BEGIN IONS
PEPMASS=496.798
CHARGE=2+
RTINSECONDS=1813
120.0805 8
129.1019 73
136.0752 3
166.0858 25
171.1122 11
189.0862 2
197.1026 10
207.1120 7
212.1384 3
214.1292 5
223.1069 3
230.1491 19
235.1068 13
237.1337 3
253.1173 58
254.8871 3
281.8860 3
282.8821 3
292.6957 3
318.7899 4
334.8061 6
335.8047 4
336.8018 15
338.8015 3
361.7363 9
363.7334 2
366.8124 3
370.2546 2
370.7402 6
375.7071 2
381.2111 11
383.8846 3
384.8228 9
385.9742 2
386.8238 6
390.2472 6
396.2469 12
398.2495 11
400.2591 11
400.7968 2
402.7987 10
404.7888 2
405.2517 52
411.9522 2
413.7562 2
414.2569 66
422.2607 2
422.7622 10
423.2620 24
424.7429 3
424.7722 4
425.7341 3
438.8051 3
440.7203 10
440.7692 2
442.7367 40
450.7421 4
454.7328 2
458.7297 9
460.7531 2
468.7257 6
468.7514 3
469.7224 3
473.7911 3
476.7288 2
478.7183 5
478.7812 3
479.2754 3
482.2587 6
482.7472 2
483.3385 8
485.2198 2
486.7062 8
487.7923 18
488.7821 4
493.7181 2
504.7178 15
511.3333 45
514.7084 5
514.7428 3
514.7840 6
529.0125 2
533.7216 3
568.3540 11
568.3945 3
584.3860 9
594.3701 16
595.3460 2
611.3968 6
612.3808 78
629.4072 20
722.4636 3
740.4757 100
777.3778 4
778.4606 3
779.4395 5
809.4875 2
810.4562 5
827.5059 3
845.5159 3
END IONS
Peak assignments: y1 166.0858; y2 253.1173; y3 381.2111; y4 482.2587; y5 595.3460; b2 214.1292; b4 398.2495; b5 511.3333; b6 612.3808; b7 740.4757; b7++ 370.7402; b8 827.5059; b8++ 414.2569; y2-H2O 235.1068; b2-NH3 197.1026; b6-H2O 594.3701; b7-H2O 722.4636; b7-H2O++ 361.7363; b8-H2O++ 405.2517; a4 370.2546; a5 483.3385; a6 584.3860; parent-H2O++ 487.7923; TK-H2O internal 212.1384; TK internal 230.1491; imm. F 120.0805
Assignment: GRAIITKSF (prob. 99%)
Modified residues: none | Calculated mass: 991.5815 Da | Share of listed intensity explained: 55% | Bonds covered: 6 of 8 | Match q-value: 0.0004 | Precursor neutral mass: 991.581 Da

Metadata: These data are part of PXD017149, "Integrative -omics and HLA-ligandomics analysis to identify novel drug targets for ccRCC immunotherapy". Sampled organism(s): Homo sapiens. Sample conditions: material: tumor tissue; clinical group: clear cell renal cell carcinoma; extract: HLA class I peptides (W6/32 immunoprecipitation). Enzyme: none (no digestion step). Acquisition details: instrument LTQ Orbitrap, fragmentation HCD.